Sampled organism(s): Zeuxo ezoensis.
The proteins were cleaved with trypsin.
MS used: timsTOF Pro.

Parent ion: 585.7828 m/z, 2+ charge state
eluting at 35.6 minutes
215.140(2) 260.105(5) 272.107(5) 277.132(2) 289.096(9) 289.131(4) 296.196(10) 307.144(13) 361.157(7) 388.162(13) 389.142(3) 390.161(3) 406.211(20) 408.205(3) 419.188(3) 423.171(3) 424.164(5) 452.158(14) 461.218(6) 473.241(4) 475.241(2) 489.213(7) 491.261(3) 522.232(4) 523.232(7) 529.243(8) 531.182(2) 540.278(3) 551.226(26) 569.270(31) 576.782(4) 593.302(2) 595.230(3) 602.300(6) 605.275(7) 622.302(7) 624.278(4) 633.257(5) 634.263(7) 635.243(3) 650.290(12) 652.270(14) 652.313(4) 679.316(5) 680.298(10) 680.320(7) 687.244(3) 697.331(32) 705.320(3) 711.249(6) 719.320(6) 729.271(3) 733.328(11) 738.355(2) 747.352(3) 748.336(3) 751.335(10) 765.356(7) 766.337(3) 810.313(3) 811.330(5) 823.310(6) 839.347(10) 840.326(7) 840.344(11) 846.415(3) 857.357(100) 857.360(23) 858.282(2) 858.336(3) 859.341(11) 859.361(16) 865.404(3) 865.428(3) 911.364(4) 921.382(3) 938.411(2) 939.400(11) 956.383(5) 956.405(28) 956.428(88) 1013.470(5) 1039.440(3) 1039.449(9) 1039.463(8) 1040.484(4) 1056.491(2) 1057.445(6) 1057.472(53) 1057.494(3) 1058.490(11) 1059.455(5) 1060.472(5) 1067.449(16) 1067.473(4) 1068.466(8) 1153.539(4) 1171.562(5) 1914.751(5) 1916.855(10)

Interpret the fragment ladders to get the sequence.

The precursor sits at m/z 585.7828 with charge 2+, so the neutral mass is 1169.551 Da.

From the C-terminus, the y series, with water plus one proton (19.018) as its origin:
y2 307.144: +288.126 = possibly C(+57.02) + K (order not shown)
y3 406.211: +99.067 = V
y4 569.270: +163.059 = Y
y5 697.331: +128.061 = Q
y6 857.360: +160.029 = C(+57.02)
y7 956.428: +99.068 = V
y8 1057.472: +101.044 = T
Mass difference, last y ion to MH+: 113.09 = L/I

b ions: N-terminus first, starting mass one proton (1.007):
b2 215.140: +214.133 = possibly L/I + T (order not shown)
b 602.300: +387.160 = a stretch of undetermined residues
b 765.356: +163.056 = Y
(MH+ - H2O) less the final b ion: 387.19 = a stretch of undetermined residues

Reading, N- to C-terminus: LTVC(cam)QYV(288.126 Da) (unresolved stretches are given as masses). Each L may be isoleucine.

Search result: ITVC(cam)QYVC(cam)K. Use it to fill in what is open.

C(cam)K weighs 288.126, for the gap of 288.126.
The peptide's calculated mass is 1169.557 Da.

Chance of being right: 99%
Assigned peaks:
215.140: b2
289.131: y2-H2O
296.196: b3-H2O
307.144: y2
388.162: internal-VC(cam)Q
406.211: y3
423.171: internal-YVC(cam)
452.158: internal-C(cam)QY
489.213: internal-TVC(cam)Q
529.243: y8 2+
551.226: internal-VC(cam)QY
569.270: y4
576.782: parent-H2O 2+
602.300: b5
680.298: y5-NH3
697.331: y5
747.352: b6-H2O
748.336: b6-NH3
765.356: b6
840.344: y6-NH3
846.415: b7-H2O
857.360: y6
939.400: y7-NH3
956.428: y7
1039.463: y8-H2O
1057.472: y8